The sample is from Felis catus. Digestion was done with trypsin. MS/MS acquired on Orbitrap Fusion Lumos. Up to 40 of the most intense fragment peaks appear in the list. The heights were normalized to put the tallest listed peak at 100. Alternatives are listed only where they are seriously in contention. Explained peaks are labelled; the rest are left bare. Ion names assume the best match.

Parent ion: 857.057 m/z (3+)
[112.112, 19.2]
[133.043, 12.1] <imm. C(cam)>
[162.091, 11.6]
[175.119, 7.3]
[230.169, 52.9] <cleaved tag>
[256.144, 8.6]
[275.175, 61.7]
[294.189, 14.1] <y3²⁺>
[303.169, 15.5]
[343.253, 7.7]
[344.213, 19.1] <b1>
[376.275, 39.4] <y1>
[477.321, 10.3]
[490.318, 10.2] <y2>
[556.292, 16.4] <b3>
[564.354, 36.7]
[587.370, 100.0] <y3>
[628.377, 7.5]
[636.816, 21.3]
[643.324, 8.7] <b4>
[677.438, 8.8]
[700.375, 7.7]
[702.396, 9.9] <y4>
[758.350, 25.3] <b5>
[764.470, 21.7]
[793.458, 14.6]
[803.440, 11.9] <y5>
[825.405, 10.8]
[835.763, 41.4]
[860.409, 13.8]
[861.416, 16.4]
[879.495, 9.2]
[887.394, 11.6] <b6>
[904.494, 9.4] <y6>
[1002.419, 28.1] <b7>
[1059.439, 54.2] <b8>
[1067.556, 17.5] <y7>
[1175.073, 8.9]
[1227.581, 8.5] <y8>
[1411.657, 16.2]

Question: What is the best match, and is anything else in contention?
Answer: (+229.16)-NPDSDEDGPWC(+57.02)YTTDPNK(+229.16) [99%]

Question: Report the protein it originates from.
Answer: Plasminogen (PLG, A0ABI7ZLQ3), residues 154 to 171.

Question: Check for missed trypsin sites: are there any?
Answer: It has none.

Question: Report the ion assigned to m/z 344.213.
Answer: At m/z 344.213: b1, corresponding to the first residue (N), charge 1+.